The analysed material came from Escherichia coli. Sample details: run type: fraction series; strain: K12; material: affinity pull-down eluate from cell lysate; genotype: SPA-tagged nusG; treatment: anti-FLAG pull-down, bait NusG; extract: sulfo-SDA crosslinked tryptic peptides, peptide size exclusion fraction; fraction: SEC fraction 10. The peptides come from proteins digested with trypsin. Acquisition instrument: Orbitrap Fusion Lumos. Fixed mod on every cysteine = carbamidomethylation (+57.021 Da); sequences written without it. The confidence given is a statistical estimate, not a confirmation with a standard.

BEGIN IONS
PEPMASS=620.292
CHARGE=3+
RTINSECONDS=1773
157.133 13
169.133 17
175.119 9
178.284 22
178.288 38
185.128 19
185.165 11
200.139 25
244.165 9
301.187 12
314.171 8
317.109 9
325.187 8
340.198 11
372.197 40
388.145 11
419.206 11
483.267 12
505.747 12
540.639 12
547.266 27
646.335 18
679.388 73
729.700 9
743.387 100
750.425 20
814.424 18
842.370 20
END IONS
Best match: LAESEASNDQAPVQM[Oxidation]PR
Reliability: firm, 99%
Not ruled out: none
PTMs: oxidation on M15
Formula: C75H123N23O30S
Intensity explained: 69%
Backbone bonds with an ion: 8 of 16
Taxon: Escherichia coli
Order not shown by the fragments: L1-A2, S4-Q10, M15-P16
Identified fragments: 743.387 = y6; 679.388 = y6-CH4SO; 372.197 = y6++; 547.266 = y4; 750.425 = y7-CH4SO; 185.128 = b2; 646.335 = y5; 814.424 = y7; 157.133 = a2; 483.267 = y4-CH4SO; 419.206 = y3; 340.198 = y6-CH4SO++; 388.145 = int(ASND); 317.109 = int(SND); 175.119 = y1; 314.171 = b3; 325.187 = int(PVQ)